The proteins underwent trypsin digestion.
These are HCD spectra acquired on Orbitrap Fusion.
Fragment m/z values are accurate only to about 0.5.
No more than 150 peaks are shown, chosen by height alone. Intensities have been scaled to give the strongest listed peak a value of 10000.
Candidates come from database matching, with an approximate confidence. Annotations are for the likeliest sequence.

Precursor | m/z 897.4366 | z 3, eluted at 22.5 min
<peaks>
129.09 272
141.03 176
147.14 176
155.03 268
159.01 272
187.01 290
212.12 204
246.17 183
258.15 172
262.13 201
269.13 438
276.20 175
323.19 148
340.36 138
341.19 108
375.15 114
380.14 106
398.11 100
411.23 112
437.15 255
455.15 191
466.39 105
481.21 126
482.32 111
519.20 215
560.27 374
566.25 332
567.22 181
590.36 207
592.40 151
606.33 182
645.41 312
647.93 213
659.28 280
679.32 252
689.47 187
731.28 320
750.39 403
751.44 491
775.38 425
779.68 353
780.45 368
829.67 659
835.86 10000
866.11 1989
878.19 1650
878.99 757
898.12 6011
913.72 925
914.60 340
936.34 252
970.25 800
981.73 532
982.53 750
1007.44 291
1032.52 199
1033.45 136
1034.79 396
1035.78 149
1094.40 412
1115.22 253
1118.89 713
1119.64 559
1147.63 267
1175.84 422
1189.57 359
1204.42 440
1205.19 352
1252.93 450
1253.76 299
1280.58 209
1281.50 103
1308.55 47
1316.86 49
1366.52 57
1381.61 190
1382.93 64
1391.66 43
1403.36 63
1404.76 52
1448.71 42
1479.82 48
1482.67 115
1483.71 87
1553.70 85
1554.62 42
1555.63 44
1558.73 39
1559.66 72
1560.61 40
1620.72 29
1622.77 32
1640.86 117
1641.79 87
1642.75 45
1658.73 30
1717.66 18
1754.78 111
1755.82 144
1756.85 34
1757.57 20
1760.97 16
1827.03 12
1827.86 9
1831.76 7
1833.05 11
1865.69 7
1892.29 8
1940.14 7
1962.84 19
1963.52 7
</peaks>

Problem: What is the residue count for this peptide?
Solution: Residues: 29.

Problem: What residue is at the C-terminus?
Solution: Lysine, K.

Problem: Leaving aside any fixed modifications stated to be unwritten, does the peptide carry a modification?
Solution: Modifications to report: none.

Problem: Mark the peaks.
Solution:
519.20	y5
590.36	y6
775.38	y9
645.41	y13^2+
751.44	y15^2+
878.19	y18^2+
913.72	y19^2+
970.25	y20^2+
1034.79	y21^2+
1118.89	y23^2+
1175.84	y25^2+
1204.42	y26^2+
1252.93	y27^2+
835.86	y27^3+
187.01	b2
936.34	b11
1189.57	b14
1115.22	b25^2+
129.09	y1-H2O
437.15	b6-H2O
159.01	a2

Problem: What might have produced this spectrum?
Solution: GEPGGGPAELAPVGPDEKEKGAGAGGEEK
Assignment confidence: confident, 99%